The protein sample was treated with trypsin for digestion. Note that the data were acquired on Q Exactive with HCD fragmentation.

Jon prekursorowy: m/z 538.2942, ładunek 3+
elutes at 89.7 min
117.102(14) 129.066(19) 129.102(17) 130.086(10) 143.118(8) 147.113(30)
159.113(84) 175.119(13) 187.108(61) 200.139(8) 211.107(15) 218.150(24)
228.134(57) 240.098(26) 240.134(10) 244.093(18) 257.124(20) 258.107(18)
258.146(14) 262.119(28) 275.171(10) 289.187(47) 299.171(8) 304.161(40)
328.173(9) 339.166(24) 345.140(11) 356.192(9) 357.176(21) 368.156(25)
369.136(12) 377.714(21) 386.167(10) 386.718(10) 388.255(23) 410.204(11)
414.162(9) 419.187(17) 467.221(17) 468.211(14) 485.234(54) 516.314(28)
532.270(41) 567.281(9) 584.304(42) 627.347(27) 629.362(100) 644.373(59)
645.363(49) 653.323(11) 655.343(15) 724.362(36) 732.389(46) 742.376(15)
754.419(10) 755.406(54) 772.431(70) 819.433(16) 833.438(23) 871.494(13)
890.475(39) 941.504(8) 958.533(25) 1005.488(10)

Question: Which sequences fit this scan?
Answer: VQEQVASVQQQVAAK (0.99)

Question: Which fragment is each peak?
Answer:
129.102	y1-H2O
130.086	y1-NH3
147.113	y1
159.113	internal-SV-CO
187.108	internal-SV
200.139	a2
211.107	b2-NH3
218.150	y2
228.134	b2
240.098	internal-QE-H2O
240.134	internal-VAS-H2O
257.124	internal-QQ
258.107	internal-QE
258.146	internal-VAS
289.187	y3
299.171	internal-QVA
339.166	b3-H2O
356.192	internal-VQQ
357.176	b3
368.156	internal-QEQ-H2O
386.167	internal-QEQ
386.718	y7++
388.255	y4
467.221	b4-H2O
468.211	b4-NH3
485.234	b4
516.314	y5
567.281	b5-NH3
584.304	b5
627.347	y6-NH3
644.373	y6
655.343	b6
724.362	b7-H2O
742.376	b7
755.406	y7-NH3
772.431	y7
871.494	y8
941.504	y9-NH3
958.533	y9

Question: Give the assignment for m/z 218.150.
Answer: mz=218.150; ion=y2; description=the last 2 residues (AK), charge 1+

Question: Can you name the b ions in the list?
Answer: b2, b3, b4, b5, b6 and b7.

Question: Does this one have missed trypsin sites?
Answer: Missed sites: 0.